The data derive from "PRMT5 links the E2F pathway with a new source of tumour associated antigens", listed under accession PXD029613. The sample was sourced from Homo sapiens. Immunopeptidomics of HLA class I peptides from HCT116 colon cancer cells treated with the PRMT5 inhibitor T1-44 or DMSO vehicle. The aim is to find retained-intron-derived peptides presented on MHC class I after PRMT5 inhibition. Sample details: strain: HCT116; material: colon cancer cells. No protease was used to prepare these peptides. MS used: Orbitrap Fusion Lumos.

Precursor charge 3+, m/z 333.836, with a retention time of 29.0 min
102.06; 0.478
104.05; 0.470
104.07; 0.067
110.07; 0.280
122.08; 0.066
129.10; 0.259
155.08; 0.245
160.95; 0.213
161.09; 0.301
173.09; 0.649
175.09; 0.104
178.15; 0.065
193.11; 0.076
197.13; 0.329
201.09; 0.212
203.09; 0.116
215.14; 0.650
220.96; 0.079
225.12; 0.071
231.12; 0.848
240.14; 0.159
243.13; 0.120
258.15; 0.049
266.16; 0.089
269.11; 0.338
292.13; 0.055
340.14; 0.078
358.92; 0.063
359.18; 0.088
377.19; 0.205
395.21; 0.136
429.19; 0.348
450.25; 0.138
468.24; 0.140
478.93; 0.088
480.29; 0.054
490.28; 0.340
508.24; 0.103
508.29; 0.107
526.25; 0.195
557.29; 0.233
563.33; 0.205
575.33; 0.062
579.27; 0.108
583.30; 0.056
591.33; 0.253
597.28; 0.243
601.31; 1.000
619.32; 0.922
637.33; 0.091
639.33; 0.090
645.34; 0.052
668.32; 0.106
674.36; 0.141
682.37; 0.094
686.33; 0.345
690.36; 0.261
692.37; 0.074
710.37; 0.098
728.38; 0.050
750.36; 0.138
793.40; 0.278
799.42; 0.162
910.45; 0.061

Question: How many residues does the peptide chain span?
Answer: Peptide length = 9 residues.

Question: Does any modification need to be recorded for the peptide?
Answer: No, none to report.

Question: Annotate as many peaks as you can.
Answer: y2 +AA = 161.09, y3 +M = 292.13, y4 +H = 429.19, y5 +K = 557.29, y6 +E = 686.33, y7 +L = 799.42, b2 +AE = 201.09, b8 = 910.45, y6-H2O = 668.32, b6-H2O = 690.36, a2 = 173.09, internal HMA = 340.14, internal EKH-H2O = 377.19, internal EKH = 395.21, internal KHMA = 468.24, internal LEKH = 508.29, internal EKHM = 526.25, imm. E = 102.06, imm. M = 104.05, imm. H = 110.07

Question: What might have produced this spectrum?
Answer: AELEKHMAA [99%]

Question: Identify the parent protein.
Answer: Ribosome-binding protein 1 (RRBP1, Q9P2E9), residues 1203 to 1211.

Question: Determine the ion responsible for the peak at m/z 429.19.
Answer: m/z 429.19 = y4; the last 4 residues (HMAA), charge 1+.

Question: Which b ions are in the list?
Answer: b2 and b8.

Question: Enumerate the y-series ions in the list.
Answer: y2, y3, y4, y5, y6 and y7.